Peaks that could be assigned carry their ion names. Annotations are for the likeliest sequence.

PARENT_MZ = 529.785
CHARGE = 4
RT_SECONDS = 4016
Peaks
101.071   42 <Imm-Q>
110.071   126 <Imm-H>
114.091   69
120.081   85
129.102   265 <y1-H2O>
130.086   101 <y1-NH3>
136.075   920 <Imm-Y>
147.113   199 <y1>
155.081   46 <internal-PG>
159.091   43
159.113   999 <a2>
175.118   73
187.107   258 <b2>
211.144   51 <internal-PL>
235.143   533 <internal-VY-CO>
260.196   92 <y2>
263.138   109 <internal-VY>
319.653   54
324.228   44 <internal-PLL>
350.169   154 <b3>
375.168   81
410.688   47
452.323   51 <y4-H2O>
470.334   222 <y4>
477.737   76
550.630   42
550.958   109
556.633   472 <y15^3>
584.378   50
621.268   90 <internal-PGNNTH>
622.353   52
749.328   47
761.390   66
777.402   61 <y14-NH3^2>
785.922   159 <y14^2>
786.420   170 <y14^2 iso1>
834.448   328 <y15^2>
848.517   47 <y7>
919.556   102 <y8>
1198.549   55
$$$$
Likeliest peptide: SVYVPGNNTHQASYKPLLK
Reliability: 0.99
Next best: none
Modifications: none
Formula: C96H150N26O28
Share of listed intensity explained: 86%
Cleavages seen: 9 of 18
Protein's organism: Mus musculus
Residues the ladder does not order: S1-V2, G6-Q11, S13-K15, P16-L17

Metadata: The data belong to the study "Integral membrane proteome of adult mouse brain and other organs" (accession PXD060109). Sample organism: Mus musculus. Sample details: genotype: wild type; material: intestine; extract: integral membrane fraction (carbonate-extracted); time: adult. Digested with trypsin.